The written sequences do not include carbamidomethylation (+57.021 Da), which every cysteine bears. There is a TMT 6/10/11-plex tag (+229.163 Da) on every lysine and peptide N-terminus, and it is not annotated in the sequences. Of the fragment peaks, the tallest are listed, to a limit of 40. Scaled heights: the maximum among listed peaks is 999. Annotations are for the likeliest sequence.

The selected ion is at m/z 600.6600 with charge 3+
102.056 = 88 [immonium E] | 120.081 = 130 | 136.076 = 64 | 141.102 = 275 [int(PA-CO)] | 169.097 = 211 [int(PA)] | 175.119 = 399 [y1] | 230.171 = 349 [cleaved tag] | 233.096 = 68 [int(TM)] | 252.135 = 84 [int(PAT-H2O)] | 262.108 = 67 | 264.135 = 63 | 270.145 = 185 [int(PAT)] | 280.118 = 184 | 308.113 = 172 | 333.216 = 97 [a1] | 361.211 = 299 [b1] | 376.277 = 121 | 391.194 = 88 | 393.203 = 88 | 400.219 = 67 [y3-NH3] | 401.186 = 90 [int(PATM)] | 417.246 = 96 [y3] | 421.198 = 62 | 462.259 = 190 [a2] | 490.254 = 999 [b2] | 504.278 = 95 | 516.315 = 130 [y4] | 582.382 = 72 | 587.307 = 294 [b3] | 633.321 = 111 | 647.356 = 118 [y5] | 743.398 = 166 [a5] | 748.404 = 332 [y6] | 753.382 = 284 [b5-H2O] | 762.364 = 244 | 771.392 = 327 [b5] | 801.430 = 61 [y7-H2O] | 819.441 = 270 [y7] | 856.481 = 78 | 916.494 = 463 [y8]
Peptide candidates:
* MEPPSIPATMVLER (confidence 99%)
Modifications: only the fixed ones
Error: +3.2 ppm
Matched intensity: 78%
Neutral mass: 1798.958 Da
Order not fixed by the main ion series: P4-S5, L12-E13

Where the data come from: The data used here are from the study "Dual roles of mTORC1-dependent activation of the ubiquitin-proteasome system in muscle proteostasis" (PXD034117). Sampled organism(s): Mus musculus. Experimental condition: material: skeletal muscle. The peptides result from digestion with trypsin. Note that the instrument was Q Exactive HF.